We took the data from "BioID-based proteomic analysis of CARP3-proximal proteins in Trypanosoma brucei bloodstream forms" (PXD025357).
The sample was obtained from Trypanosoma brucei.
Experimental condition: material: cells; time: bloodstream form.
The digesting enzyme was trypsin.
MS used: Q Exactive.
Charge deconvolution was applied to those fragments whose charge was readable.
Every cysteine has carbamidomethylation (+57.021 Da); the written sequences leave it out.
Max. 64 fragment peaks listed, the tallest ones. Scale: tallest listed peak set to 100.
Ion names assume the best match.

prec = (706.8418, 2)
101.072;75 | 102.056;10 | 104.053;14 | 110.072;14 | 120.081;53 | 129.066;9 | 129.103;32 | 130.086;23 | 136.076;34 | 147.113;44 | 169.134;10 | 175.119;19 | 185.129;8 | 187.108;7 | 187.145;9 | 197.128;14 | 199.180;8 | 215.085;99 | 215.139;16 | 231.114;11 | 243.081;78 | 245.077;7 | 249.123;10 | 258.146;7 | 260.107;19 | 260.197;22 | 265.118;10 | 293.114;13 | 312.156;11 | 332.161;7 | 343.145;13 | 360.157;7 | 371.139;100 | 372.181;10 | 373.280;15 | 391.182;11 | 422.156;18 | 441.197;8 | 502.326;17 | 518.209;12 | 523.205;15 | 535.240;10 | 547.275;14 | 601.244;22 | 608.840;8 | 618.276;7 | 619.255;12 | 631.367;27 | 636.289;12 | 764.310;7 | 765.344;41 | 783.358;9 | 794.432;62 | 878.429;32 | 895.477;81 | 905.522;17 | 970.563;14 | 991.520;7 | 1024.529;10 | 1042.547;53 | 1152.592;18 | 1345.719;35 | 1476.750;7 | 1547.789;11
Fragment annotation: {"immonium E": 102.056, "immonium F": 120.081, "y1-H2O": 129.103, "y1-NH3": 130.086, "immonium Y": 136.076, "y1": 147.113, "int(FT-H2O)": 231.114, "int(FT)": 249.123, "b2": 260.107, "y2": 260.197, "int(TY)": 265.118, "int(YE)": 293.114, "a3": 343.145, "int(Q(-nh3)FT)": 360.157, "b3": 371.139, "y3": 373.280, "int(YEE)": 422.156, "y4": 502.326, "b4": 518.209, "int(TYEE)": 523.205, "int(YEEL)": 535.240, "b5-H2O": 601.244, "b5": 619.255, "y5": 631.367, "b6-H2O": 764.310, "y6": 794.432, "y7": 895.477, "y8-H2O": 1024.529, "y8": 1042.547}
Proposed sequence: CVQ(-nh3)FTYEELIK, probability 65%; or none of these, probability 35%